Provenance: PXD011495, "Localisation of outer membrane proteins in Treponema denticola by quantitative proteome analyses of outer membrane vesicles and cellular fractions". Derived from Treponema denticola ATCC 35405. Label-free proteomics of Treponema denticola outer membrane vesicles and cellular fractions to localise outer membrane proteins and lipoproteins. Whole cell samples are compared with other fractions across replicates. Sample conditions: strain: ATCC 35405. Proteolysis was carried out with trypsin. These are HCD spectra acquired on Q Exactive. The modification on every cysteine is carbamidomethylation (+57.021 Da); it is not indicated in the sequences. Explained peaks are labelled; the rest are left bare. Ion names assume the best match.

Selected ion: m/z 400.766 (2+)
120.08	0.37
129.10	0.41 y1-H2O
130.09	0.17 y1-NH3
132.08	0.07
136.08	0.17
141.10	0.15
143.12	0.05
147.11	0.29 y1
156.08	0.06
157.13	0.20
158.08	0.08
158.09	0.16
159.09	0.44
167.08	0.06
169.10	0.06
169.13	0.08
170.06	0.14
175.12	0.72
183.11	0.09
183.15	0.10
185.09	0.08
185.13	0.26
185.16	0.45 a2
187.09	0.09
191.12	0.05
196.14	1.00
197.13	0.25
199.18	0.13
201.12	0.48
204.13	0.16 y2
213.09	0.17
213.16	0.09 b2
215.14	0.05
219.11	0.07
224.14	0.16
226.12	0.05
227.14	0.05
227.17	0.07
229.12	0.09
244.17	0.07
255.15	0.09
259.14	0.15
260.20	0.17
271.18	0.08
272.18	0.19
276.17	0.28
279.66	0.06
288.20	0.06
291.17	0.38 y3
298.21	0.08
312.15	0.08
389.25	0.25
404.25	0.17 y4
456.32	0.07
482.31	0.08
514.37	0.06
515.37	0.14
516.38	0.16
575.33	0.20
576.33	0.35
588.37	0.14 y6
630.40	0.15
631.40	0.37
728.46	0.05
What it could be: {"VIAIISGK": 0.95}
Modifications: none; Chemical formula: C37H69N9O10; Matched intensity: 20%; Cleavages seen: 5 of 7; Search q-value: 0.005; Source protein: Iron-sulfur cluster carrier protein (TDE_2518, Q73JW9); Species: Treponema denticola; Observed mass: 799.517 Da; Order not fixed by the main ion series: V1-I2, A3-I4